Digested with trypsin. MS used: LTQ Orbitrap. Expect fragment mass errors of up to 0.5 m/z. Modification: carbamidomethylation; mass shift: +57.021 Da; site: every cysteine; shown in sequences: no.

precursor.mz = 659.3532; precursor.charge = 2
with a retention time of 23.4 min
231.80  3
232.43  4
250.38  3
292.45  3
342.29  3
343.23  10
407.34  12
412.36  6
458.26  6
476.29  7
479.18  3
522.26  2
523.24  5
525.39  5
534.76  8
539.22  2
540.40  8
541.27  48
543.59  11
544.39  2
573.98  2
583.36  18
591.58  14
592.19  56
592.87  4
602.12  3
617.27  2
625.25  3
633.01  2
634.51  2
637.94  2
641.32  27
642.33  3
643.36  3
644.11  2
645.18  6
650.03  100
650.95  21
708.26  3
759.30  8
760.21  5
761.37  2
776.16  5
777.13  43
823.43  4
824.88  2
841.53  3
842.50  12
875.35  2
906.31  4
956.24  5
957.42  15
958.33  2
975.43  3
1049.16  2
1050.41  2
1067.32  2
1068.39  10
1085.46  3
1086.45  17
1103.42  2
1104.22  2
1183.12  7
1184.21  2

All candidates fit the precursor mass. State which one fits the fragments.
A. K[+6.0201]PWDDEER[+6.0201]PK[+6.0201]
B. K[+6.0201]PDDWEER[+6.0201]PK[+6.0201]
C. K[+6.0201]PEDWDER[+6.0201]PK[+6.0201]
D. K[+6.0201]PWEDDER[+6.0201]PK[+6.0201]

K[+6.0201]PEDWDER[+6.0201]PK[+6.0201], listed as C.

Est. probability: 99%
Fragment annotation: 650.03: p-18(2+) | 592.19: y9(2+) | 541.27: y4 | 777.13: b6 | 583.36: b9(2+) or y9-18(2+) | 1086.45: y8 | 957.42: y7 | 842.50: y6 | 543.59: y8(2+) | 1068.39: b8 | 343.23: b3-18 | 759.30: b6-18 | 476.29: b4 | 458.26: b4-18 | 412.36: y3 | 645.18: b5-17 | 523.24: y4-18 | 906.31: b7 | 479.18: y7(2+) | 958.33: y7 isotope | 1050.41: b8-18